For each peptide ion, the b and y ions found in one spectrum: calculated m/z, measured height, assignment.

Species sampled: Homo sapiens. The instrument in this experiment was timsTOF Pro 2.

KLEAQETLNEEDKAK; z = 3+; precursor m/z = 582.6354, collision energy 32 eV
(946.484,100) y8,(590.314,92) y5,(719.357,92) y6,(913.499,91) b8,
(1047.532,73) y9,(833.400,62) y7

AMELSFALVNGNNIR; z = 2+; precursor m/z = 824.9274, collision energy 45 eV
(786.422,100) y7,(970.543,88) y9,(687.353,81) y6,(1117.611,70) y10,
(332.127,69) b3,(573.310,62) y5,(516.289,50) y4,(1204.643,49) y11,
(445.212,41) b4,(863.433,39) b8,(532.244,37) b5,(899.506,33) y8,
(1317.727,25) y12,(679.312,24) b6,(750.349,18) b7,(1446.770,6) y13

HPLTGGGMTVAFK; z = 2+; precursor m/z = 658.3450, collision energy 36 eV
(1081.571,100) y11,(464.287,70) y4,(235.119,60) b2,(968.487,55) y10,
(294.181,54) y2,(1022.509,54) b11,(365.218,51) y3,(1169.577,50) b12,
(620.315,50) b7,(867.439,48) y9,(852.403,44) b9,(951.472,39) b10,
(563.294,36) b6,(565.334,36) y5,(810.418,36) y8,(696.375,29) y6,
(751.356,28) b8,(449.251,24) b4,(753.396,20) y7,(1178.624,5) y12

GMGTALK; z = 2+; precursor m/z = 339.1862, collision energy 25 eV
(489.303,100) y5,(432.282,35) y4,(620.344,31) y6,(260.197,30) y2,
(331.234,21) y3,(418.175,20) b5,(347.138,4) b4

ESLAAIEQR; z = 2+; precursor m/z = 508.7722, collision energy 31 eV
(687.378,100) y6,(800.462,67) y7,(303.178,24) y2,(330.166,18) b3,
(887.495,18) y8,(217.082,12) b2

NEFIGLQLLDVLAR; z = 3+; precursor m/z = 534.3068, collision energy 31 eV
(686.420,100) y6,(458.309,66) y4,(799.504,48) y7,(573.336,47) y5,
(605.880,35) y11++,(504.245,33) b4,(359.240,29) y3,(391.161,26) b3,
(927.562,25) y8,(244.093,23) b2,(561.267,19) b5,(1210.752,19) y11,
(674.351,13) b6,(1097.668,3) y10

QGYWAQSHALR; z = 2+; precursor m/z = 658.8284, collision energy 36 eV
(349.151,100) b3,(711.390,96) y6,(583.331,89) y5,(1188.591,59) y10,
(782.427,51) y7,(821.358,45) b7,(968.506,44) y8

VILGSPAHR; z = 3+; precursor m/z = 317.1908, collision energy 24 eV
(567.300,100) y5,(383.215,98) y3,(624.321,86) y6,(480.268,80) y4,
(737.405,37) y7,(312.664,7) y6++

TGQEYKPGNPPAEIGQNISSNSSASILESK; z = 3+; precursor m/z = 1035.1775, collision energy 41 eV
(718.865,100) y14++,(1065.040,95) y21++,(707.336,71) b6,(834.405,71) b16++,
(747.425,51) y7,(891.426,51) b17++,(947.968,50) b18++,(867.947,47) y17++,
(932.468,47) y18++,(1344.677,47) y26++,(1122.564,47) y11,(770.376,45) b15++,
(975.453,45) b9,(416.178,44) b4,(1314.630,43) b26++,(579.241,41) b5,
(476.271,40) y4,(1035.532,37) y10,(1199.098,33) y24++,(676.388,31) y6,
(685.323,31) b13++,(1263.146,31) y25++,(1621.803,30) y16,(1135.538,29) b22++,
(1092.022,28) b21++,(536.757,27) b10++,(1240.596,26) b12,(1209.596,23) y12,
(1322.680,22) y13,(921.489,21) y9,(1436.723,21) y14,(1072.506,20) b10,
(1369.638,19) b13,(589.356,12) y5,(363.187,5) y3

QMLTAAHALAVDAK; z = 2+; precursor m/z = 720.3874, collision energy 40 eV
(373.190,100) b3,(966.537,63) y10,(1180.668,60) y12,(545.275,59) b5,
(503.282,55) y5,(895.500,55) y9,(1008.530,49) b10,(753.371,48) b7,
(824.462,48) y8,(687.404,47) y7,(1067.584,47) y11,(474.238,47) b4,
(616.366,40) y6,(1311.709,27) y13,(824.408,25) b8,(1107.598,22) b11,
(937.492,7) b9

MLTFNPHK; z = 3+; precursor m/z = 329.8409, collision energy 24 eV
(284.172,100) y2,(642.336,53) y5,(381.224,50) y3,(245.132,36) b2,
(743.383,33) y6,(495.267,31) y4